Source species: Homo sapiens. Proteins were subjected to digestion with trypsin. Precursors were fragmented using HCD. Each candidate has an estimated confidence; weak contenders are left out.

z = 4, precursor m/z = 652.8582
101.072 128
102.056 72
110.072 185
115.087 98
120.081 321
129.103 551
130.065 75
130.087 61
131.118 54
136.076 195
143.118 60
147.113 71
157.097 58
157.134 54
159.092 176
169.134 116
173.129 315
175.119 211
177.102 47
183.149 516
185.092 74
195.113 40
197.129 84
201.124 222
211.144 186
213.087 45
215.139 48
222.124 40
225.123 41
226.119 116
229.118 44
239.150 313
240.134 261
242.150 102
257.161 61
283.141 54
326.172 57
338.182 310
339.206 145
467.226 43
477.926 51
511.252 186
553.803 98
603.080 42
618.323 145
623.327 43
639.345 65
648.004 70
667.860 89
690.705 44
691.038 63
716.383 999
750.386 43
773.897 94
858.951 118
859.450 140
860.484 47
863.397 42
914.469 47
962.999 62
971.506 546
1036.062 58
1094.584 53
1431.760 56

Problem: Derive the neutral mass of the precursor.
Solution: By the relation M = (m/z − 1.00728) × 4, M is 2607.404 Da.

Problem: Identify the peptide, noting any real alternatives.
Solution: ISPIQKPQGLDPVEILQEREYR 0.99

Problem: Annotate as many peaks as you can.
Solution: y1 (175.119); y2 (338.182); y3 (467.226); y4 (623.327); y8^2 (553.803); y9^2 (618.323); y10^2 (667.860); y11 (1431.760); y11^2 (716.383); y11^3 (477.926); y12^2 (773.897); y14^2 (858.951); y16^2 (971.506); y16^3 (648.004); y17^3 (690.705); b2 (201.124); y6-NH3 (863.397); y15-NH3^2 (914.469); y16-NH3^2 (962.999); a2 (173.129); internal SP-CO (157.097); internal PV-CO (169.134); internal PI-CO (183.149); internal SP (185.092); internal PV (197.129); internal PI (211.144); internal DP (213.087); internal PQ (226.119); internal LD (229.118); internal IQ (242.150); internal QK (257.161); internal PQG (283.141); internal LDP (326.172); internal PIQ (339.206); internal PQGLD (511.252); imm. Q (101.072); imm. E (102.056); imm. Y (136.076); y17^3+i (691.038); y14^2+i (859.450)

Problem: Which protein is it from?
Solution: SWI/SNF-related matrix-associated actin-dependent regulator of chromatin subfamily A member 2 (SMARCA2, P51531), residues 328 to 349.

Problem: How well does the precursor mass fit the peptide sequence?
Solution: The error is +0.6 ppm, given a calculated m/z of 652.8578.

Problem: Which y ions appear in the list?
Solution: y1, y2, y3, y4, y8, y9, y10, y11, y12, y14, y16 and y17.